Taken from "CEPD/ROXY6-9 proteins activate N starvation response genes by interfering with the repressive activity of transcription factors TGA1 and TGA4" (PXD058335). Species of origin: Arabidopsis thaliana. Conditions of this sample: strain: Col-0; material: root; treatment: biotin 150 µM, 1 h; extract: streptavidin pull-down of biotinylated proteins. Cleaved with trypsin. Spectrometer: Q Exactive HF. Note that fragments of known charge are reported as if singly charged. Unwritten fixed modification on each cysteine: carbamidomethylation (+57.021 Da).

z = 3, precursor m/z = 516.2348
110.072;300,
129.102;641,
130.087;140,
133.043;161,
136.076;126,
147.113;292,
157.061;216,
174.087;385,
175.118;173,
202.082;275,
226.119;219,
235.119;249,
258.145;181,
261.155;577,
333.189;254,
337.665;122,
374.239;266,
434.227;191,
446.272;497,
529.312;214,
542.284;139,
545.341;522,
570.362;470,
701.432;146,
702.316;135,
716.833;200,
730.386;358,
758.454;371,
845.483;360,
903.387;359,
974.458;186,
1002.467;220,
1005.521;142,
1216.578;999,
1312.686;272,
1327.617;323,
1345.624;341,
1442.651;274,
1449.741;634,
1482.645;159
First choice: NSEGEYHCPVLNK
Match confidence: 99%
Mods: only the fixed ones
Calculated mass: 1545.6882 Da
Share of listed intensity explained: 50%
Bonds covered: 9 of 12
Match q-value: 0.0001
Measured neutral mass: 1545.683 Da
Fragment assignments:
110.072;300 = H immonium,
129.102;641 = y1-H2O,
130.087;140 = y1-NH3,
133.043;161 = C(cam) immonium,
136.076;126 = Y immonium,
147.113;292 = y1,
157.061;216 = ?,
174.087;385 = a2,
175.118;173 = ?,
202.082;275 = b2,
226.119;219 = ?,
235.119;249 = ?,
258.145;181 = ?,
261.155;577 = y2,
333.189;254 = ?,
337.665;122 = ?,
374.239;266 = y3,
434.227;191 = y7^2+,
446.272;497 = ?,
529.312;214 = ?,
542.284;139 = ?,
545.341;522 = ?,
570.362;470 = y5,
701.432;146 = ?,
702.316;135 = ?,
716.833;200 = y12^2+,
730.386;358 = y6,
758.454;371 = ?,
845.483;360 = ?,
903.387;359 = ?,
974.458;186 = ?,
1002.467;220 = ?,
1005.521;142 = ?,
1216.578;999 = y10,
1312.686;272 = ?,
1327.617;323 = y11-H2O,
1345.624;341 = y11,
1442.651;274 = ?,
1449.741;634 = ?,
1482.645;159 = ?